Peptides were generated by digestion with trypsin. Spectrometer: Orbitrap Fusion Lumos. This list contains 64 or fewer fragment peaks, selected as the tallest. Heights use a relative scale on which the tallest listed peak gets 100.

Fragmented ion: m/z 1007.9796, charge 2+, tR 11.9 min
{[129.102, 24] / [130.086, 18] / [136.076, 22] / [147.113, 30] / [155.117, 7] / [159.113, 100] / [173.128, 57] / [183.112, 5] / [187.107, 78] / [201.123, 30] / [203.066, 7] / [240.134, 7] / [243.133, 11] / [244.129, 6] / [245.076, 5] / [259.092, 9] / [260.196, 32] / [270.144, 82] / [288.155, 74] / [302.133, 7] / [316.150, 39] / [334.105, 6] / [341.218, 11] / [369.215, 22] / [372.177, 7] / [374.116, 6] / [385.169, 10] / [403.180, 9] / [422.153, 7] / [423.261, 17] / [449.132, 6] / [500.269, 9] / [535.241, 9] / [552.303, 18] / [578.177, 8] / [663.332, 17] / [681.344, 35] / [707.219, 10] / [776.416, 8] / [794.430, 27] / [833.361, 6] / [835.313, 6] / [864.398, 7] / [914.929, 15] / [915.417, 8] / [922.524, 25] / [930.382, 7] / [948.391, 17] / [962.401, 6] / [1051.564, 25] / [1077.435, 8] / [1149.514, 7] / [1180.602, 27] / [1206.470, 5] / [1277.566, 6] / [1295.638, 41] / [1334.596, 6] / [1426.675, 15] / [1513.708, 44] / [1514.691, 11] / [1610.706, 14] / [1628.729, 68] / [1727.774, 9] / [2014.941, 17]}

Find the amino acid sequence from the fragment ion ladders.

Precursor m/z 1007.9796 at 2+ works out to 2013.945 Da neutral mass.

y series, C-terminal end first, starting from the mass of water plus a proton (19.018):
y1 147.113: +128.095 = K
y2 260.196: +113.083 = L/I
y3 423.261: +163.065 = Y
y4 552.303: +129.042 = E
y5 681.344: +129.041 = E
y6 794.430: +113.086 = L/I
y7 922.524: +128.094 = K
y8 1051.564: +129.040 = E
y9 1180.602: +129.038 = E
y10 1295.638: +115.036 = D
y11 1426.675: +131.037 = M
y12 1513.708: +87.033 = S
y13 1628.729: +115.021 = D
Subtract the last y ion from the whole peptide (MH+): 386.22 = residues left unassigned

b ladder as read from the N-terminus, with a proton (1.007) as the base:
b2 187.107: +186.100 = a gap (could be S + V, in either order)
b3 288.155: +101.048 = T

Between the cleavages of b 288.155 and y 1628.729, by the precursor mass: 99.08 = V

Putting the steps together: (186.100 Da)TVDSMDEEKLEEYLK. This is not a full sequence. Leu and Ile weigh the same, so both are written L.

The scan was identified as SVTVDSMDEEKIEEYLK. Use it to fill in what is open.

186.100 Da is SV, whose residues add up to 186.100.
The whole peptide comes to 2013.945 Da, against 2013.945 measured.

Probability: 99%
Ion assignments: {"y1-H2O": 129.102, "y1-NH3": 130.086, "imm(Y)": 136.076, "y1": 147.113, "a2": 159.113, "int(VT-CO)": 173.128, "int(VT-H2O)": 183.112, "b2": 187.107, "int(VT)": 201.123, "int(DS)": 203.066, "int(IE)": 243.133, "int(DE)": 245.076, "int(EE)": 259.092, "y2": 260.196, "b3-H2O": 270.144, "b3": 288.155, "int(VDS)": 302.133, "int(TVD)": 316.150, "int(DSM)": 334.105, "b4-H2O": 369.215, "int(IEE)": 372.177, "int(DEE)": 374.116, "int(TVDS)": 403.180, "int(EEY)": 422.153, "y3": 423.261, "int(DSMD)": 449.132, "int(EEKI)": 500.269, "int(IEEY)": 535.241, "y4": 552.303, "y5-H2O": 663.332, "y5": 681.344, "y6-H2O": 776.416, "y6": 794.430, "y14++": 864.398, "y15++": 914.929, "y7": 922.524, "y8": 1051.564, "y9": 1180.602, "y10": 1295.638, "y11": 1426.675, "y12": 1513.708, "y13": 1628.729, "parent": 2014.941}